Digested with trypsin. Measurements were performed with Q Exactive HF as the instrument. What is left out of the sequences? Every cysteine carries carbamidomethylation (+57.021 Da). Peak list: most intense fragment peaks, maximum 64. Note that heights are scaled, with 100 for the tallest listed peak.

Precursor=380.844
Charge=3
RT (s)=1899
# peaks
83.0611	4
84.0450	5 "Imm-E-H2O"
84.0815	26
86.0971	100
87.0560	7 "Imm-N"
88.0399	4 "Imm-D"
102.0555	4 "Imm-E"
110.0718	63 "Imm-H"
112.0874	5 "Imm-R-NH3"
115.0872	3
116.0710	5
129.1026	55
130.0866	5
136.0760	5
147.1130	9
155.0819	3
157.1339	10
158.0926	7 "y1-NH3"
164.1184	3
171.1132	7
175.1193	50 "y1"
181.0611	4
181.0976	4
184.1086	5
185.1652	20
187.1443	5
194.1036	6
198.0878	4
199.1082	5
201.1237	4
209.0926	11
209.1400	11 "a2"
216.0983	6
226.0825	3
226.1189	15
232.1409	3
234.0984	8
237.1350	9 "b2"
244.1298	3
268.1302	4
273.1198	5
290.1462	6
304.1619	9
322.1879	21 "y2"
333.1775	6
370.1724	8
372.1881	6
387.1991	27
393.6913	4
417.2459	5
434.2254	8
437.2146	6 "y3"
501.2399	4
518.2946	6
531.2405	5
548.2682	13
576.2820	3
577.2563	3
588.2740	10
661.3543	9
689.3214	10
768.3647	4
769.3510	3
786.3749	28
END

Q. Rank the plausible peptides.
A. {"HVENSHDFR": "95%"}
Probably mixed in: IDKPTSNPDR, 3+, precursor 381.53. Ions: y2 290.1462 | y3 387.1991 | y4 501.2399 | y5 588.2740 | y6 689.3214 | y7 786.3749